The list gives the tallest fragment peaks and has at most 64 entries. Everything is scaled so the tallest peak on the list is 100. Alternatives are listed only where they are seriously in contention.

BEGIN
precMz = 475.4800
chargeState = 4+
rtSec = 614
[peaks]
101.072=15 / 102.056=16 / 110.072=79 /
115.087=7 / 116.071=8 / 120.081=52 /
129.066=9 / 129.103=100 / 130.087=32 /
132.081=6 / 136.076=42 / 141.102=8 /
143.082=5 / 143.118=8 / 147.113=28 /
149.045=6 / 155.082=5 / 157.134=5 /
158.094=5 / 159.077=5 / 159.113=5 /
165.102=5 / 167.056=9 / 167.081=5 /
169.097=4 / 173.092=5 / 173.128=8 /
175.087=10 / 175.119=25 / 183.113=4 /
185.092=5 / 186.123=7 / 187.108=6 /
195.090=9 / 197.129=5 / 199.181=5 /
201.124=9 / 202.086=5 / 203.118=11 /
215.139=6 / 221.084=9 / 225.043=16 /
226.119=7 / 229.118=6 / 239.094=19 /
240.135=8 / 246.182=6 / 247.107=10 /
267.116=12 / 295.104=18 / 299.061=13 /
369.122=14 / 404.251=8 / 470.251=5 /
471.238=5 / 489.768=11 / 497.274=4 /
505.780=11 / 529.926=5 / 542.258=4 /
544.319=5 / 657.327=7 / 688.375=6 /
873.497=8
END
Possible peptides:
  M[+15.9949]FQYDSTHGKFHGTVK	0.90
Mods: oxidation on M1; Molecular formula: C85H123N23O25S; Theoretical neutral mass: 1897.8781 Da; Error: +6.7 ppm; Matched intensity: 50%; Backbone bonds with an ion: 6 of 15; Source protein: Glyceraldehyde-3-phosphate dehydrogenase (GAPDH, P04406); Location: 46-61; Precursor neutral mass: 1897.891 Da
Interpreted peaks: 129.103: y_1-H2O, 110.072: H immonium, 120.081: F immonium, 136.076: Y immonium, 130.087: y_1-NH3, 147.113: y_1, 101.072: Q immonium, 267.116: a_2, 505.780: y_9^2, 873.497: y_8, 404.251: y_4, 246.182: y_2, 688.375: y_6, 470.251: internal HGKF

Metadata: organism=Homo sapiens. Recorded for this sample: material: peripheral blood mononuclear cells; treatment: inflammatory stimulation; extract: cytoplasmic protein fraction; method: Q Exactive, shotgun LC-MS/MS. Tandem mass spectra were obtained by HCD.